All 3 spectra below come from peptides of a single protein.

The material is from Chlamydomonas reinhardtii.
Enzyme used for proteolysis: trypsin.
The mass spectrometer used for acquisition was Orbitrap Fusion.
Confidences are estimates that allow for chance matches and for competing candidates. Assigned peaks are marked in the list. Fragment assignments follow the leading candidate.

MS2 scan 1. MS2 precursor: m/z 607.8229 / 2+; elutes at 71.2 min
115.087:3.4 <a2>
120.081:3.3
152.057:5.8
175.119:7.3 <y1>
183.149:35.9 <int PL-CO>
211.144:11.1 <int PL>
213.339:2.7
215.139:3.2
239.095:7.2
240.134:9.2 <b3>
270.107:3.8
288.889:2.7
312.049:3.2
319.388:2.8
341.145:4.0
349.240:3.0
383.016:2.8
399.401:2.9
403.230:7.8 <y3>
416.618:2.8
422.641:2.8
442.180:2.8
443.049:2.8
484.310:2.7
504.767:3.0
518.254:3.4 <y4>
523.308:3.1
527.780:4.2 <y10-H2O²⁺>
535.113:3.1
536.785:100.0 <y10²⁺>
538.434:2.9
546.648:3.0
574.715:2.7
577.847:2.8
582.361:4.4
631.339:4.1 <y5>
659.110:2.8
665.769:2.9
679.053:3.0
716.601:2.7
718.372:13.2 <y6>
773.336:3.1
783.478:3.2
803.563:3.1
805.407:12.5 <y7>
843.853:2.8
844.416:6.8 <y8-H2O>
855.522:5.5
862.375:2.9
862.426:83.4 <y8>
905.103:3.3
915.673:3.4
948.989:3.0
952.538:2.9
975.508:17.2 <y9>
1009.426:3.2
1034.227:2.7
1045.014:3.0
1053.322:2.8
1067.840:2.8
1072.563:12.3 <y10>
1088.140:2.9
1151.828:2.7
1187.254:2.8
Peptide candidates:
- AAPLGSSLDLDR (prob. 99%)

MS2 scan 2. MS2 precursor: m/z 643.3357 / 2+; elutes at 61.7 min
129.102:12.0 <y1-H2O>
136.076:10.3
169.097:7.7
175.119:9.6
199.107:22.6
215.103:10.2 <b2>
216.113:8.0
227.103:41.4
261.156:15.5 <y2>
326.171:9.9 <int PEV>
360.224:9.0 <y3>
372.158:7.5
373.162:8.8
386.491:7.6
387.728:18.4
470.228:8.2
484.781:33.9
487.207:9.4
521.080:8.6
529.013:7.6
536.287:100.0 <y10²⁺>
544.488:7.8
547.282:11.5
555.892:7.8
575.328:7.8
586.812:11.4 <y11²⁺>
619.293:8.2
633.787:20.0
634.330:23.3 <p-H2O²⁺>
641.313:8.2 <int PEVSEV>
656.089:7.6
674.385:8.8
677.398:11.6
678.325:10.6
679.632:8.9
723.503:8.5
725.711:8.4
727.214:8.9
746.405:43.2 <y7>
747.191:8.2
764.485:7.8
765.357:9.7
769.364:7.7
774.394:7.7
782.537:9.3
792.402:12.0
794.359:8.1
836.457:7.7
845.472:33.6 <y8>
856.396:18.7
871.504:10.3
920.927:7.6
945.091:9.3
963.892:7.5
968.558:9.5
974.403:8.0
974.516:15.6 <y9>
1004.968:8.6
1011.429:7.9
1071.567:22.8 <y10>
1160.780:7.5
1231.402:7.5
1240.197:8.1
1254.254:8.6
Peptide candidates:
- (+42.01)-ATPEVSEVAVNK (prob. 99%)

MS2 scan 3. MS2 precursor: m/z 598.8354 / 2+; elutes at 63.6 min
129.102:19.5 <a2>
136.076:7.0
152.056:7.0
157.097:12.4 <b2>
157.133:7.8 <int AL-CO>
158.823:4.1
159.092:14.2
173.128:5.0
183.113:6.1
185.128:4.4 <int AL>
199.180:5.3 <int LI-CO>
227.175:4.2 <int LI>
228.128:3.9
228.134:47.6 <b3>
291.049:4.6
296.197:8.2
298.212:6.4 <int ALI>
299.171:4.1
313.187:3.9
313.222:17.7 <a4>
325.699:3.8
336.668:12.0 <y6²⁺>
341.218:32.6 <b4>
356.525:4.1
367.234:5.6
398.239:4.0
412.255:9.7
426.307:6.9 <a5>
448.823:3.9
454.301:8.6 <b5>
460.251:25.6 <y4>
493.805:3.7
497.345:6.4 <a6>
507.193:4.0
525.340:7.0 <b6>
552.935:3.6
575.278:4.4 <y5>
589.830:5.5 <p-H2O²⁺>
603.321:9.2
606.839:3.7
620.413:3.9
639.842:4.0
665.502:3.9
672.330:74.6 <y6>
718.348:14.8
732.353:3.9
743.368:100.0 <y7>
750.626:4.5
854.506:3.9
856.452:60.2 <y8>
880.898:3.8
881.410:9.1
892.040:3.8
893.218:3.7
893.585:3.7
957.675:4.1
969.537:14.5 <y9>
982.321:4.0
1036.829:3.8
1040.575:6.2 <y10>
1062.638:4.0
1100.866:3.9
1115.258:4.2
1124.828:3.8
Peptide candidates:
- GVALIAPDTSPR (prob. 99%)

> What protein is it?
S-formylglutathione hydrolase (CHLRE_03g158800v5, A0A2K3DW83).

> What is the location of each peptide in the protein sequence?
ATPEVSEVAVNK (2-13), GVALIAPDTSPR (84-95), AAPLGSSLDLDR (142-153).

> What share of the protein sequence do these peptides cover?
12% (36 of 294 residues).